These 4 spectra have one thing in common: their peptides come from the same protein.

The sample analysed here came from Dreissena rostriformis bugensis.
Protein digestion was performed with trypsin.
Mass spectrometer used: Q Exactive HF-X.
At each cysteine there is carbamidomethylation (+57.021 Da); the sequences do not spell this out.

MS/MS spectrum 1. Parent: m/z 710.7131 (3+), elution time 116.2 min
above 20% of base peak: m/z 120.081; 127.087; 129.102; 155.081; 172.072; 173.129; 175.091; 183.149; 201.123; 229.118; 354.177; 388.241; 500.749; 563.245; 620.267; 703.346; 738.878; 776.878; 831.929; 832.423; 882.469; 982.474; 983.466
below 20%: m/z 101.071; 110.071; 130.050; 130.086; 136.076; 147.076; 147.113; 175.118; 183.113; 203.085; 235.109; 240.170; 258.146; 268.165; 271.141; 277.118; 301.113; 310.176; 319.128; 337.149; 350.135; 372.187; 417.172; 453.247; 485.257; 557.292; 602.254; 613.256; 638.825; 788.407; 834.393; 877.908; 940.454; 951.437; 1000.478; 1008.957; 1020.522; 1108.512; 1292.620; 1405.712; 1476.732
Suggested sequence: TVGPISVAIDASHPSFQLYK (confident, 99%)
Peak assignments: 101.071 is imm. Q | 110.071 is imm. H | 120.081 is imm. F | 129.102 is y1-H2O | 130.086 is y1-NH3 | 136.076 is imm. Y | 147.076 is y2-NH3++ | 147.113 is y1 | 173.129 is a2 | 183.113 is b2-H2O | 201.123 is b2 | 258.146 is b3 | 268.165 is int GPI | 310.176 is y2 | 738.878 is y13++ | 788.407 is y14++ | 831.929 is y15++ | 832.423 is y15++ iso1 | 882.469 is y7 | 1292.620 is y11 | 1405.712 is y12 | 1476.732 is y13

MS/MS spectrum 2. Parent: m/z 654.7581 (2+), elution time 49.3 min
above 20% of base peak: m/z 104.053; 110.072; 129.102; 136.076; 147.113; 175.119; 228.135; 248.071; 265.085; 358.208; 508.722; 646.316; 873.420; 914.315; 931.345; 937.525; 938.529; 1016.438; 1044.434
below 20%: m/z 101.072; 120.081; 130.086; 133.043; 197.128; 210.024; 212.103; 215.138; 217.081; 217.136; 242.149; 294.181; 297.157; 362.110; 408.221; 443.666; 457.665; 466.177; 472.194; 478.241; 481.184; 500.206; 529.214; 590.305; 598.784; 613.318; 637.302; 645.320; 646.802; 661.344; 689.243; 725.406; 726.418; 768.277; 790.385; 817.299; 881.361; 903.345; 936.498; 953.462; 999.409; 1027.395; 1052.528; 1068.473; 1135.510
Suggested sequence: YGNHGCQGGLMD (confident, 99%)
Peak assignments: 101.072 is imm. Q | 104.053 is imm. M | 110.072 is imm. H | 133.043 is imm. C(cam) | 136.076 is imm. Y | 228.135 is int GGL | 265.085 is y2 | 457.665 is b9-NH3++ | 466.177 is b9++ | 472.194 is b4 | 529.214 is b5 | 689.243 is b6 | 817.299 is b7 | 903.345 is a9 | 914.315 is b9-NH3 | 931.345 is b9 | 1016.438 is a10 | 1027.395 is b10-NH3 | 1044.434 is b10

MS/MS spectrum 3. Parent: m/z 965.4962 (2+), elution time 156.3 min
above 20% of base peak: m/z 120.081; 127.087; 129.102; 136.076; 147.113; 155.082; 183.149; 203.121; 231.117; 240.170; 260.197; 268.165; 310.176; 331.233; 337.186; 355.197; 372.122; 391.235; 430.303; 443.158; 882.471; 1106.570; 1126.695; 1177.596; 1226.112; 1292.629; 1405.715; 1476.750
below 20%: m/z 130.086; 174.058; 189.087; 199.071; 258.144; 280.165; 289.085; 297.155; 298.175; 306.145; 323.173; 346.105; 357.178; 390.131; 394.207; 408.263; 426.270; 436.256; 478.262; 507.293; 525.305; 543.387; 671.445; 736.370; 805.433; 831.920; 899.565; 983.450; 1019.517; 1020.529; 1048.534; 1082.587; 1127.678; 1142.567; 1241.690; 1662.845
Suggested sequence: GPISVAIDASHPSFQLYK (probable, 90%)
Peak assignments: 120.081 is imm. F | 127.087 is a2 | 129.102 is y1-H2O | 130.086 is y1-NH3 | 136.076 is imm. Y | 147.113 is y1 | 155.082 is b2 | 240.170 is a3 | 258.144 is int SVA | 268.165 is b3 | 280.165 is int PIS-H2O | 298.175 is int PIS | 310.176 is y2 | 337.186 is b4-H2O | 355.197 is b4 | 436.256 is b5-H2O | 507.293 is b6-H2O | 525.305 is b6 | 736.370 is int PSFQLY | 831.920 is y15++ | 882.471 is y7 | 1019.517 is y8 | 1020.529 is y8 iso1 | 1048.534 is b11 | 1106.570 is y9 | 1177.596 is y10 | 1292.629 is y11 | 1405.715 is y12 | 1476.750 is y13 | 1662.845 is y15

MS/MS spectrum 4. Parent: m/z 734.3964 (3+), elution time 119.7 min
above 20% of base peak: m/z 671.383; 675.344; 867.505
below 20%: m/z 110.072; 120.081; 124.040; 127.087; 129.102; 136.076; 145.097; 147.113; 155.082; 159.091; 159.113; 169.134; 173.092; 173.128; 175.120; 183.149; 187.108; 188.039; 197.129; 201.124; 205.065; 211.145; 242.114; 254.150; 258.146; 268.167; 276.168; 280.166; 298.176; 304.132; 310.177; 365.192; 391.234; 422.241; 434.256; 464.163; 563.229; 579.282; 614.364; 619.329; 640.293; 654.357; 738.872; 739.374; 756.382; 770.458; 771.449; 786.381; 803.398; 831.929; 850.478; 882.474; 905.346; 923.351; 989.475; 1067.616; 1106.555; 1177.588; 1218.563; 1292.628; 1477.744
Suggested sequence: ATVGPISVAIDASHPSFQLYK (probable, 90%)
Peak assignments: 110.072 is imm. H | 120.081 is imm. F | 129.102 is y1-H2O | 136.076 is imm. Y | 145.097 is a2 | 147.113 is y1 | 155.082 is b2-H2O | 173.092 is b2 | 254.150 is b3-H2O | 310.177 is y2 | 738.872 is y13++ | 739.374 is y13++ iso1 | 831.929 is y15++ | 882.474 is y7 | 1106.555 is y9 | 1292.628 is y11

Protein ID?
Peptidase C1A papain C-terminal domain-containing protein (DPMN_033259, A0A9D4M5E5, Dreissena polymorpha).

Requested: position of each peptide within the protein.
YGNHGCQGGLMD (45-56), ATVGPISVAIDASHPSFQLYK (113-133), TVGPISVAIDASHPSFQLYK (114-133), GPISVAIDASHPSFQLYK (116-133).

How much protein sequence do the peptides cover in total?
33 of 202 amino acid residues (16%).